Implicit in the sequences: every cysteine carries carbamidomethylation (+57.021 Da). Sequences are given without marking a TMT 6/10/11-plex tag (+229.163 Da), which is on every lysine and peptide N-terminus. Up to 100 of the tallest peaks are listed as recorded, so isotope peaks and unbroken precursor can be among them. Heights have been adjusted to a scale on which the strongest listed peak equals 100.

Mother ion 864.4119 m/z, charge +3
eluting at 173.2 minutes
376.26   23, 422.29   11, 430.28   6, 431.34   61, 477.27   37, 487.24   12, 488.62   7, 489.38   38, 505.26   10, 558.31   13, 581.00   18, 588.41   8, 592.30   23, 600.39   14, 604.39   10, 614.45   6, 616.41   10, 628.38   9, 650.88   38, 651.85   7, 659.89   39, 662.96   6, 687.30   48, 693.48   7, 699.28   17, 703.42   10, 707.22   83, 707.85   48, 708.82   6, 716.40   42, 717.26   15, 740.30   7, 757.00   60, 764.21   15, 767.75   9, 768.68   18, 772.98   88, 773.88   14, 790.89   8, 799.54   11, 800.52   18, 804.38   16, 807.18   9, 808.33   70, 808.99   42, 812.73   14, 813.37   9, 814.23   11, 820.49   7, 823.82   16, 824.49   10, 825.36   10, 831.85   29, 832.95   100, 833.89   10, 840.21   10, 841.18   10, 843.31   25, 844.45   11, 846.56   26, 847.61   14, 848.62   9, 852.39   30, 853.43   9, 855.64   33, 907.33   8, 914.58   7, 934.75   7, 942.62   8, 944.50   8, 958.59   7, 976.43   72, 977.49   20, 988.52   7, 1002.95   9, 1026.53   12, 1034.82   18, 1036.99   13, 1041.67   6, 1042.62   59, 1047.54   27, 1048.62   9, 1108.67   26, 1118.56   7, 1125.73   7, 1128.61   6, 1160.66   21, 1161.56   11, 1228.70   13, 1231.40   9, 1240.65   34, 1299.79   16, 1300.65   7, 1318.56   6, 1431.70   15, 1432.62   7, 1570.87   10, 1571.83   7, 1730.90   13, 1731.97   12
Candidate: GYFDEEM[+15.9949]NSILADPGDDTK 0.99
PTMs: oxidation on M7 | Error: -0.5 ppm | Backbone bonds with an ion: 11 of 18 | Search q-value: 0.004 | Protein's organism: Rattus norvegicus
Peaks accounted for:
376.26,y1
431.34,y6++
477.27,y2
488.62,y7++
581.00,y9++
592.30,y3
616.41,b8++
628.38,y10-H2O++
650.88,b9-H2O++
659.89,b9++
707.22,y4
716.40,b10++
772.98,b11++
799.54,b12-H2O++
808.33,b12++
813.37,a5
914.58,b14++
958.59,y7-H2O
976.43,y7
977.49,y7 isotope
1047.54,y8
1048.62,y8 isotope
1108.67,b18++
1160.66,y9
1161.56,y9 isotope
1231.40,b8
1318.56,b9
1431.70,b10
1432.62,b10 isotope
1730.90,b13
1731.97,b13 isotope

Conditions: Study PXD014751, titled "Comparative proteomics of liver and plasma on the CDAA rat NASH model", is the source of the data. The sample was sourced from Rattus norvegicus. Rats were fed a choline-deficient L-amino acid-defined (CDAA) diet with cholesterol to induce NASH or a choline-supplemented (CSAA) control diet, and liver and plasma were profiled by TMT proteomics at 12 weeks to find fibrosis-predictive plasma biomarkers. Healthy and diseased animals were distributed equally across TMT plexes, and the results were integrated with liver RNA-Seq and histology. The sample: strain: Han Wistar (RjHan:WI); time: 12 weeks on diet; diet: CDAA and CSAA animals mixed in one TMT plex. Proteolysis was carried out with trypsin. Which instrument and fragmentation? Orbitrap Fusion Lumos and CID. Fragment masses are of low resolution, good to about 0.5 m/z.